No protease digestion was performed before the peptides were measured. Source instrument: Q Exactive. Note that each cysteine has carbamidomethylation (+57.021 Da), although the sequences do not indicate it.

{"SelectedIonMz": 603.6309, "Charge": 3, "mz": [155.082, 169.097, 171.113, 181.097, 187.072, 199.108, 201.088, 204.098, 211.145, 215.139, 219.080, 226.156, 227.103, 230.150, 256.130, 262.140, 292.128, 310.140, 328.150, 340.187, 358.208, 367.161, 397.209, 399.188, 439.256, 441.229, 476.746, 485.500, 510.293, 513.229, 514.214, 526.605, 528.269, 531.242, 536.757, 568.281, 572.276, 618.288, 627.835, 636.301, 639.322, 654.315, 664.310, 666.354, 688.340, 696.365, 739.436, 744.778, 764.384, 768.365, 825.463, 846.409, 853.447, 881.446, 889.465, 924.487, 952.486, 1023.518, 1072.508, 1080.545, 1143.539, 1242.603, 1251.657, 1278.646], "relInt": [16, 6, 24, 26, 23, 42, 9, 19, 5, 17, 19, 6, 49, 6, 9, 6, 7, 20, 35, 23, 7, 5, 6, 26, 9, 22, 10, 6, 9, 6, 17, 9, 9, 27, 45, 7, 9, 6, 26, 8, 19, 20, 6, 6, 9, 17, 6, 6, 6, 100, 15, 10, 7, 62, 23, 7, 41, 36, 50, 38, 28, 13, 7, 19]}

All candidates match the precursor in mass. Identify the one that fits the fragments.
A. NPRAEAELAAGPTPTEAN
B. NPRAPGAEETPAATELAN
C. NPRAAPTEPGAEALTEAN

Answer: A

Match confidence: 0.99
Fragment assignments: y2-NH3 = 187.072; y2 = 204.098; int(GPT) = 256.130; int(PTE-H2O) = 310.140; int(PTE) = 328.150; int(PTPT) = 397.209; int(PTEA) = 399.188; b8++ = 441.229; b9++ = 476.746; y5-H2O = 513.229; y5-NH3 = 514.214; y5 = 531.242; b5 = 568.281; b6 = 639.322; b7 = 768.365; b8 = 881.446; a9 = 924.487; b9 = 952.486; b10 = 1023.518; b11 = 1080.545; b13 = 1278.646